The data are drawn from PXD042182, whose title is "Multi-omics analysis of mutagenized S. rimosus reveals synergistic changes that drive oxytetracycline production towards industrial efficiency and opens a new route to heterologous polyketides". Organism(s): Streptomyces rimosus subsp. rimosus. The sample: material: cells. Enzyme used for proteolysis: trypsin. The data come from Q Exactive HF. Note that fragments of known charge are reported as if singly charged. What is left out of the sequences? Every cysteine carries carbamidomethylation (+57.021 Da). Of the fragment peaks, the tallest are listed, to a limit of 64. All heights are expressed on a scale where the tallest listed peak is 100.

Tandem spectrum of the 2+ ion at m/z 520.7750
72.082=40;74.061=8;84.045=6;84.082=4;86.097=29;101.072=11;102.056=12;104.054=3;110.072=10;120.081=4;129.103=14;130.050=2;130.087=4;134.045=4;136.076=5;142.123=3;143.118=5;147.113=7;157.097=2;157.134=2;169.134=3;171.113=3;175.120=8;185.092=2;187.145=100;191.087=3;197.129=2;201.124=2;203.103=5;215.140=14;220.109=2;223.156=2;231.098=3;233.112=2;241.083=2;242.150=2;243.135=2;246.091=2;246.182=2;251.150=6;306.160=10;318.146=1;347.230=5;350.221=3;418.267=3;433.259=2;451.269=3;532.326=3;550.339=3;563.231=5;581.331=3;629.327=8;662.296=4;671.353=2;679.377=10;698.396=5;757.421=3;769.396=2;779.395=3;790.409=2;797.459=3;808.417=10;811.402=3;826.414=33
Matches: {"TIGGMYATVK": "99%"}
PTMs: none
Molecular formula: C46H77N11O14S
Calculated mass: 1039.5372 Da
Precursor mass error: -1.7 ppm
Intensity explained: 62%
Bond coverage: 7 of 9
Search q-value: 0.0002
Protein's organism: Streptomyces rimosus
Observed mass: 1039.535 Da
Order not fixed by the main ion series: T1-I2, G4-M5
Explained peaks:
- a2, 187.145
- Imm-V, 72.082
- y8, 826.414
- Imm-L/I, 86.097
- b2, 215.140
- y1-H2O, 129.103
- a1, 74.061
- y1, 147.113
- Imm-Y, 136.076
- y3, 347.230
- internal IG-CO, 143.118
- y1-NH3, 130.087
- Imm-K-NH3, 84.082
- y4, 418.267
- internal IG, 171.113
- y5, 581.331
- Imm-M, 104.054
- internal GGM, 246.091
- b2-H2O, 197.129
- internal TV, 201.124
- y2, 246.182
- y7, 769.396